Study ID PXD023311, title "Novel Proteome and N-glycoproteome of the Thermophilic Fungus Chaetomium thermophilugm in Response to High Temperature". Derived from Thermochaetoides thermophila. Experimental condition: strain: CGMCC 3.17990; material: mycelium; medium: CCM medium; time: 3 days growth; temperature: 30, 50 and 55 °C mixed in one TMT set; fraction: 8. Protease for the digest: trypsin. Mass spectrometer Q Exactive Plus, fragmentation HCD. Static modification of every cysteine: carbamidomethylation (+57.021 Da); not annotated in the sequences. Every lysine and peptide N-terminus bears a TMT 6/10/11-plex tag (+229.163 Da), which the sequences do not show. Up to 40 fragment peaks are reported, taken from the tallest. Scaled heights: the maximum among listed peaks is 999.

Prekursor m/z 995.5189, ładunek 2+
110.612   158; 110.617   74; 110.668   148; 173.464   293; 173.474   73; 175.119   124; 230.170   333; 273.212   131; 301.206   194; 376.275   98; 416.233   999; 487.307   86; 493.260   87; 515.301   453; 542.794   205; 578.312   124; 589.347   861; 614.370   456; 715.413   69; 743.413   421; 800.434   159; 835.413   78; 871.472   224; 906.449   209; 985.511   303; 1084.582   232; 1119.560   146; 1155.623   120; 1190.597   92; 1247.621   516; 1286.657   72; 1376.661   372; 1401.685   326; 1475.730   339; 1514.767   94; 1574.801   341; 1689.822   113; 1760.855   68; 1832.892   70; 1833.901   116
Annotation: 175.119 [y1] | 589.347 [y5] | 835.413 [y7] | 906.449 [y8] | 1119.560 [y10] | 1190.597 [y11] | 1247.621 [y12] | 1376.661 [y13] | 1475.730 [y14] | 1574.801 [y15] | 1689.822 [y16] | 301.206 [b1] | 416.233 [b2] | 515.301 [b3] | 614.370 [b4] | 743.413 [b5] | 800.434 [b6] | 871.472 [b7] | 985.511 [b8] | 1084.582 [b9] | 1155.623 [b10] | 1286.657 [b11] | 1401.685 [b12] | 1514.767 [b13] | 273.212 [a1] | 487.307 [a3] | 715.413 [a5] | 230.170 [tag ion]
Possible sequences:
1. ADVVEGANVAMDLLMGR	very strong
PTMs: only the fixed ones
Intensity explained: 84%
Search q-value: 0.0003
Precursor neutral mass: 1989.023 Da